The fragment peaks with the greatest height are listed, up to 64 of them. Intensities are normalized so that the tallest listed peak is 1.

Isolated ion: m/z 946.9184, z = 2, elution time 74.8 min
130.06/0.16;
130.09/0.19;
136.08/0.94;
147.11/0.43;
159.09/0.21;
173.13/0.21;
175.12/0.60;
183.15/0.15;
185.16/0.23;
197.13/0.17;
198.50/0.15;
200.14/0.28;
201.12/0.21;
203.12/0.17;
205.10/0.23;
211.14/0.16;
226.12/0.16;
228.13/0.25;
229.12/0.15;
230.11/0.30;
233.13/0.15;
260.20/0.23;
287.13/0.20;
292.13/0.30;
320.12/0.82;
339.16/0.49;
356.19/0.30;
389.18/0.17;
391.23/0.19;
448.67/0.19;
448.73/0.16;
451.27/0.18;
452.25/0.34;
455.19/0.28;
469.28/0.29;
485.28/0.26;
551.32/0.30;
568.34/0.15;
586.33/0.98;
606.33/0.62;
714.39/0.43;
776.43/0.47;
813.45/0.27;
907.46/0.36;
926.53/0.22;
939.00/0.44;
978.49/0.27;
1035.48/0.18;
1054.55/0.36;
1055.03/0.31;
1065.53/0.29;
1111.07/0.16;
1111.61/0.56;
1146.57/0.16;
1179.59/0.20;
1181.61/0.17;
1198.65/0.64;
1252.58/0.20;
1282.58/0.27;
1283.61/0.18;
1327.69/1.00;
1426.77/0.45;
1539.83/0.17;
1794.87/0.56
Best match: FGDYQCNSAMGISQMLK
Confidence: 99%
Lower-ranked matches: none found
Elemental formula: C80H125N21O26S3
Calculated mass: 1891.8267 Da
Mass error: -2.3 ppm
Share of listed intensity explained: 30%
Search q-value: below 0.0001
Taxon: Homo sapiens
Order taken from the database: F1-G2, Y4-Q5, G11-I12, S13-Q14
Fragment annotation: immonium Y at 136.08, b3 at 320.12, y5 at 606.33, y7 at 776.43, y1 at 147.11, y8 at 907.46, a3 at 292.13, y10 at 1065.53, y9 at 978.49, y12 at 1282.58, y2 at 260.20, b2 at 205.10, y11 at 1179.59, y1-NH3 at 130.09, y3 at 391.23, internal MGIS at 389.18

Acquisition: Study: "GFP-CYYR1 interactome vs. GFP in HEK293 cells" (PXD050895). Sample species: Homo sapiens. The sample: strain: HEK293; material: cell lysate; extract: GFP-Trap affinity pull-down. The proteins underwent trypsin digestion. Spectra were recorded on Q Exactive HF-X using HCD fragmentation.